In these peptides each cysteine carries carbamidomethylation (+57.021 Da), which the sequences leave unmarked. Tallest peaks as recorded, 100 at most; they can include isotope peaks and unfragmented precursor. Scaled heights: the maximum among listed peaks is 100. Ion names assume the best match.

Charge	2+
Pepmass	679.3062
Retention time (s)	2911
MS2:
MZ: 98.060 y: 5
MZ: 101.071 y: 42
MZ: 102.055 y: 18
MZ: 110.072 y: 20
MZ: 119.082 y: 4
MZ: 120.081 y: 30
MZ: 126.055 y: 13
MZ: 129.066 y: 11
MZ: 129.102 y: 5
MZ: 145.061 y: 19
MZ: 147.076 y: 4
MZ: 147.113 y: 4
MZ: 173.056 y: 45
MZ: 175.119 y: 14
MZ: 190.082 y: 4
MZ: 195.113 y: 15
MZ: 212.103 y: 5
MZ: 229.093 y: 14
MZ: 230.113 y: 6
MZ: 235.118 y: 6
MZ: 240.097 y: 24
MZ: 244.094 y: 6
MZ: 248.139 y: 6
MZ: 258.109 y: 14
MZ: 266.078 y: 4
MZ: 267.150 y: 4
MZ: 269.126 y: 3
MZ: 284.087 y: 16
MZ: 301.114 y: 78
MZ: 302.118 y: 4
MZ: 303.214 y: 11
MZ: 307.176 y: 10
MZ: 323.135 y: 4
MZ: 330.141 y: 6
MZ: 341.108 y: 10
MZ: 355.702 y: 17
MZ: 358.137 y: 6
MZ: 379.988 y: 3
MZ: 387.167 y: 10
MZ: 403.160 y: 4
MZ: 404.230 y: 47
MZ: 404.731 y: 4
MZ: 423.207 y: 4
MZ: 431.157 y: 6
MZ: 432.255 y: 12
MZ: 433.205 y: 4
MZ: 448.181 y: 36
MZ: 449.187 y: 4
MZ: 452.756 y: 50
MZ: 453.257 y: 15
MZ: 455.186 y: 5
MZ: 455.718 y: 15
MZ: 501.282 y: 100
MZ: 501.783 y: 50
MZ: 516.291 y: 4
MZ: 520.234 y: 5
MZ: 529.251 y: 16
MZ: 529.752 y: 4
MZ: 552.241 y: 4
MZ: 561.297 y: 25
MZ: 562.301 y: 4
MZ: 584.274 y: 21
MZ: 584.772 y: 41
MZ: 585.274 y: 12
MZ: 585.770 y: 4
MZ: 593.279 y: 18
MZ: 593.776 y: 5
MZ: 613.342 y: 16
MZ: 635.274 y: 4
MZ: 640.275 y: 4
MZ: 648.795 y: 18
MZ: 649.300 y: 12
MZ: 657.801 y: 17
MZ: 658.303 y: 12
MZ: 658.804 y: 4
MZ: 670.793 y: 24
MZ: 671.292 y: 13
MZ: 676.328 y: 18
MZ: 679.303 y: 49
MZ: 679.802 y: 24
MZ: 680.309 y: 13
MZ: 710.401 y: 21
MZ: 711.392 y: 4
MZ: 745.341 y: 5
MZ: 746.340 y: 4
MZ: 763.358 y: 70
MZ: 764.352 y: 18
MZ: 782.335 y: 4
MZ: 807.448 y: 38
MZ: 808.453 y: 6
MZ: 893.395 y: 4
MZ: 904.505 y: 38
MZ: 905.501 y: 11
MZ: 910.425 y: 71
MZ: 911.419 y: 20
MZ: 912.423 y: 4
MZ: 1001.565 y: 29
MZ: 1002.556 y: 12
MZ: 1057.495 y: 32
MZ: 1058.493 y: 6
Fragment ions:
147.113: y1 +K
303.214: y2 +R
432.255: y3 +E
561.297: y4 +E
676.328: y5 +D
763.358: y6 +S
910.425: y7 +F
455.718: y7^2+
1057.495: y8 +F
529.251: y8^2+
593.279: y9^2+ +Q
173.056: b1 +[+43.0058]-E
301.114: b2 +Q
448.181: b3 +F
129.102: y1-H2O
745.341: y6-H2O
893.395: y7-NH3
584.274: y9-H2O^2+
584.772: y9-NH3^2+
284.087: b2-NH3
431.157: b3-NH3
145.061: a1
670.793: prec-NH3^2+
679.303: prec^2+
101.071: immonium Q
102.055: immonium E
120.081: immonium F
302.118: b2 M+1
449.187: b3 M+1
529.752: y8^2+ M+1
562.301: y4 M+1
585.274: y9-NH3^2+ M+1
585.770: y9-NH3^2+ M+2
593.776: y9^2+ M+1
671.292: prec-NH3^2+ M+1
679.802: prec^2+ M+1
680.309: prec^2+ M+2
746.340: y6-H2O M+1
1058.493: y8 M+1
Putative peptide: [+43.0058]-EQFFSDEERK (0.99)
PTMs: carbamylation on the N-terminus
Precursor error: +2.4 ppm
Cleavages seen: 9 of 9
Protein: Mis18-binding protein 1 (MIS18BP1, Q6P0N0)
Protein positions: 630-639
Precursor neutral mass: 1356.598 Da
Order taken from the database: none

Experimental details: The sample analysed here came from Homo sapiens. The protease here was trypsin. The fragments were produced by HCD.